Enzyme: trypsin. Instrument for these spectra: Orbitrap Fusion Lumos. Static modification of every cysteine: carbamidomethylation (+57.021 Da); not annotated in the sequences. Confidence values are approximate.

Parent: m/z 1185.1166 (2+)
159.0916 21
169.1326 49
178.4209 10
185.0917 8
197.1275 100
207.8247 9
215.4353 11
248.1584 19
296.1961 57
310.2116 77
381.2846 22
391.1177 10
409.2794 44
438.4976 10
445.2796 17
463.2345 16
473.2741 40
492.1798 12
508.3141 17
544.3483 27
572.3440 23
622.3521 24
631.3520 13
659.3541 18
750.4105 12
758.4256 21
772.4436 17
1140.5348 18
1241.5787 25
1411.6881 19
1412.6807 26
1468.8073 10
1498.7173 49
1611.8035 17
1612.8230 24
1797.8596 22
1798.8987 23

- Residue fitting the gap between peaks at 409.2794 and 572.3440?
  Here the gap is 163.0646, a match for tyrosine (Y) with its residue mass of 163.0633.

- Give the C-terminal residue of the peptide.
  That is lysine (K).

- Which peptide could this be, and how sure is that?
  * VPVLYWLSGLTCTEQNFITK	secure, 99%

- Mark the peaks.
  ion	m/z
y2	248.1584
y4	508.3141
y5	622.3521
y6	750.4105
y9	1140.5348
y10	1241.5787
y12	1411.6881
y13	1498.7173
y14	1611.8035
y15	1797.8596
b2	197.1275
b3	296.1961
b4	409.2794
b5	572.3440
b6	758.4256
a2	169.1326
a4	381.2846
a5	544.3483
internal PVL	310.2116
internal LYW	463.2345
internal PVLY	473.2741
internal PVLYW	659.3541
imm W	159.0916
y12+i	1412.6807

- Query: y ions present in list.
  y2, y4, y5, y6, y9, y10, y12, y13, y14 and y15.

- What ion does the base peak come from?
  m/z 197.1275 corresponds to b2, i.e. the first 2 residues (VP), charge 1+.